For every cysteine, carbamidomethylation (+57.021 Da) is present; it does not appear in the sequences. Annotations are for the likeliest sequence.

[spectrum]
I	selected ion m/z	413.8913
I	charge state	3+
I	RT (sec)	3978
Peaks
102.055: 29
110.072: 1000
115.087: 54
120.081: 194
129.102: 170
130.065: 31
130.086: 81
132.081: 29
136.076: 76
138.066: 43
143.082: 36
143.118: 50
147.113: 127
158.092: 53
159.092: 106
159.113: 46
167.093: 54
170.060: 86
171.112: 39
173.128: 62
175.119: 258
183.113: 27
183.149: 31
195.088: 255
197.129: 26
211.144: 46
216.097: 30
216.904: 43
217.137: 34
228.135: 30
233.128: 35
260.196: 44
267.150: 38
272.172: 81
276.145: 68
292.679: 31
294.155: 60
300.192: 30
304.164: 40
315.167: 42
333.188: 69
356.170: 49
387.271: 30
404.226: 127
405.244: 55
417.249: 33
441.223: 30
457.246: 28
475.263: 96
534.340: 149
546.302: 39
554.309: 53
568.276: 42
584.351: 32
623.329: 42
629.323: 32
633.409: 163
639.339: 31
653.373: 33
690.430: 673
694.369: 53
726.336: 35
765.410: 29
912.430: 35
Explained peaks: 110.07 imm H, 120.08 imm F, 158.09 y1-NH3, 175.12 y1, 333.19 y3, 356.17 b3, 404.23 y4, 475.26 y5, 546.30 y6, 623.33 b6, 694.37 b7, 765.41 b8
Best hit: AFHPGLAAAASAR [99%]
PTMs: none | Explained intensity: 36% | Bond coverage: 7 of 12 | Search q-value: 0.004 | Precursor neutral mass: 1238.652 Da | Cleavage: one end was not made by the enzyme | Order taken from the database: A1-H3, P4-L6, S11-A12

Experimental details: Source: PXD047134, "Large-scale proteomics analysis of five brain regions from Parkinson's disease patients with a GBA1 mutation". Species of origin: Homo sapiens. Sample conditions: material: brain tissue; clinical group: idiopathic Parkinson's disease. enzyme=trypsin. MS/MS on Q Exactive HF, fragmentation by HCD.